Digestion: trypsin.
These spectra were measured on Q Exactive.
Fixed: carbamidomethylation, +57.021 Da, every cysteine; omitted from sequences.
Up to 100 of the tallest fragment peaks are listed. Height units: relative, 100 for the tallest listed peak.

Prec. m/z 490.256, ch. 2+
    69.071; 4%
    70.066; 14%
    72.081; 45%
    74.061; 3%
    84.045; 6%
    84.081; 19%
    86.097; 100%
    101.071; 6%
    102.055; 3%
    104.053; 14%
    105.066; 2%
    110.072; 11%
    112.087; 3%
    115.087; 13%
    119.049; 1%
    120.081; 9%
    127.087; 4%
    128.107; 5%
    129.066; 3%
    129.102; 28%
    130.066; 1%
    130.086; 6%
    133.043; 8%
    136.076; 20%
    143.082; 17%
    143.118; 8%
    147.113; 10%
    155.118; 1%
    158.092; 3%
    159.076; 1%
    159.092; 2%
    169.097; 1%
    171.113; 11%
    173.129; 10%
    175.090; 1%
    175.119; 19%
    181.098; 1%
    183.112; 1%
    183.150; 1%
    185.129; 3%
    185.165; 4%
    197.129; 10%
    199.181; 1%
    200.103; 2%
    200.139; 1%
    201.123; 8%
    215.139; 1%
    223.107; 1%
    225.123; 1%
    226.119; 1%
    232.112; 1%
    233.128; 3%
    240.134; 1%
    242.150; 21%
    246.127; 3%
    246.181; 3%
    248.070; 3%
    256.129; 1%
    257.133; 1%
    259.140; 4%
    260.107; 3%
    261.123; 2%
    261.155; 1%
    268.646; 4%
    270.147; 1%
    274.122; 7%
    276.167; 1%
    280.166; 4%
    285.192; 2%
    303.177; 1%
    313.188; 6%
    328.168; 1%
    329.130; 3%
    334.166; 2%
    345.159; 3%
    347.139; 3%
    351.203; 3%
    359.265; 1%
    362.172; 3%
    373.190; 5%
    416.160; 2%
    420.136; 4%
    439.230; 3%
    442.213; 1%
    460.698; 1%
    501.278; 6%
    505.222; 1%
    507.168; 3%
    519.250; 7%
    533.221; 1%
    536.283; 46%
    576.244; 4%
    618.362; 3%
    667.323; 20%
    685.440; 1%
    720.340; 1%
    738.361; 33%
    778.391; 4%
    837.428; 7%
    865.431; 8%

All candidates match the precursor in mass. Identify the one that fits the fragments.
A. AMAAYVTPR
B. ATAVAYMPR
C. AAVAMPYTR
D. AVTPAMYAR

Pick C, AAVAMPYTR. The b and y ion matches total 3 for A, 1 for B, 12 for C and 2 for D.

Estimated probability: 99%
Interpreted peaks:
Imm-P 70.066
Imm-V 72.081
Imm-T 74.061
Imm-M 104.053
Imm-R-NH3 112.087
a2 115.087
Imm-Y 136.076
b2 143.082
internal-AV-CO 143.118
y1-NH3 158.092
internal-AV 171.113
y1 175.119
internal-PY-CO 233.128
b3 242.150
y2-NH3 259.140
internal-PY 261.123
y4++ 268.646
y2 276.167
a4 285.192
b4 313.188
y5++ 334.166
internal-PYT 362.172
internal-AVAM 373.190
y3 439.230
y4 536.283
y5 667.323
y6 738.361
y7 837.428
Probable second peptide in the scan: ISCVCIVK/2 at m/z 489.76, with y1 147.113, b2 201.123, y2 246.181, y3 359.265, y5 618.362, y6 778.391, y7 865.431